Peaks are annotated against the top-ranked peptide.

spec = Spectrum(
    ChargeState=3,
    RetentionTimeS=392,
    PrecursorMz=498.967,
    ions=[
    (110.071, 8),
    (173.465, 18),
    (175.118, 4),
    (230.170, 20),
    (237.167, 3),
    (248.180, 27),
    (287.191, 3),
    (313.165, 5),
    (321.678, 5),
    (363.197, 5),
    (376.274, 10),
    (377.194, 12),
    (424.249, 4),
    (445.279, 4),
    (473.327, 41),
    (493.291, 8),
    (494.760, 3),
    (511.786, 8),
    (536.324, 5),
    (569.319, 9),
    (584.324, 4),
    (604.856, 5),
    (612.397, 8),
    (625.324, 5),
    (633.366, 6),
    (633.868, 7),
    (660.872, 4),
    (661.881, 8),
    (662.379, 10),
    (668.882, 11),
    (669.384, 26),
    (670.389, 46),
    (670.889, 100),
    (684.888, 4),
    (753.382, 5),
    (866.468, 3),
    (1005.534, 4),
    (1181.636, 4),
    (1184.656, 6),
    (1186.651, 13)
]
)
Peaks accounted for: immonium H at 110.071 | cleaved tag at 230.170 | y2++ at 237.167 | b1 at 287.191 | b4++ at 313.165 | y1 at 376.274 | b5++ at 377.194 | b2 at 424.249 | y2 at 473.327 | p-NH3+++ at 493.291 | b7++ at 511.786 | y7++ at 536.324 | y8++ at 604.856 | y3-NH3 at 612.397 | b4 at 625.324 | b5 at 753.382 | b6 at 866.468 | b7-NH3 at 1005.534
Sequence: [TMT6plex]-GHSNQLRPK[TMT6plex]
Posterior probability: 99%
Modified residues: a TMT 6/10/11-plex tag on the N-terminus and a TMT 6/10/11-plex tag on K9
Theoretical neutral mass: 1493.8832 Da
Source protein: Putative ribosomal protein (CTHT_0029790, G0S8G4)
Location: 708-716
Specificity: one end was not made by the enzyme

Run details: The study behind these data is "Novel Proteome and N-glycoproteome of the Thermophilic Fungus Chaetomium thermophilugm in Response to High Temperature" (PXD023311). Sample: Thermochaetoides thermophila. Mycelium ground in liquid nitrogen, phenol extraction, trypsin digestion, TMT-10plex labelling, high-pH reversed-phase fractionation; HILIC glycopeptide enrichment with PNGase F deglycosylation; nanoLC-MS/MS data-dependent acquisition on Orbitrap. Experimental condition: strain: CGMCC 3.17990; material: mycelium; medium: CCM medium; time: 3 days growth; temperature: 30, 50 and 55 °C mixed in one TMT set; fraction: 8. Proteolysis: trypsin. The instrument in this experiment was Q Exactive Plus; ions were fragmented by HCD.